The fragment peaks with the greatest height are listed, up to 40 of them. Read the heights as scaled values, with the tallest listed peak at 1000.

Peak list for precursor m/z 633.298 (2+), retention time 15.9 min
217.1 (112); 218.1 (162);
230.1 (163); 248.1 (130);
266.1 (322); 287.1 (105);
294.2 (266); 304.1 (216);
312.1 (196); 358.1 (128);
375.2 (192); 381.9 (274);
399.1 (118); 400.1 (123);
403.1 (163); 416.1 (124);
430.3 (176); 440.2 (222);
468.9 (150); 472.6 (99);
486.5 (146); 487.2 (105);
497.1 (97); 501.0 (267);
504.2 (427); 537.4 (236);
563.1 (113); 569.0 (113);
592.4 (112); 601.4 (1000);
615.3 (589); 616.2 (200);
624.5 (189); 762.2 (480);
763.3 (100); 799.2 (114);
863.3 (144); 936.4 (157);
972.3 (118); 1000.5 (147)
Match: AGHHC(cam)AQPLM(ox)K
Assignment confidence: secure
Modified residues: carbamidomethylation on C5 and oxidation on M10 | Intensity explained: 45% | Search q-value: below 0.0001 | Protein match: Cysteine desulfurase SufS (sufS, O32164) | Species: Bacillus subtilis | Neutral mass: 1264.581 Da | Stretches of unproven order: A1-H3, A6-Q7, P8-L9, M10-K11
Fragment ions: y(5)-NH3 (615.3); b(7) (762.2); y(4) (504.2); b(3) (266.1); y(8)++ (501.0); y(2) (294.2); a(4) (375.2); precursor-H2O++ (624.5); b(4) (403.1); y(8) (1000.5); y(7) (863.3); b(3)-H2O (248.1); b(9) (972.3); b(5) (563.1); y(4)-NH3 (487.2); b(7) isotope (763.3)

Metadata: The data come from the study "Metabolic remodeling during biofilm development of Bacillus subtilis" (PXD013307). The origin of the sample is Bacillus subtilis subsp. subtilis NCIB 3610 = ATCC 6051 = DSM 10. Sample details: strain: NCIB 3610; material: pellicle biofilm cells; time: 28 h. Cleavage enzyme: trypsin. Fragmentation was done with HCD. Fragment masses are of low resolution, good to about 0.5 m/z.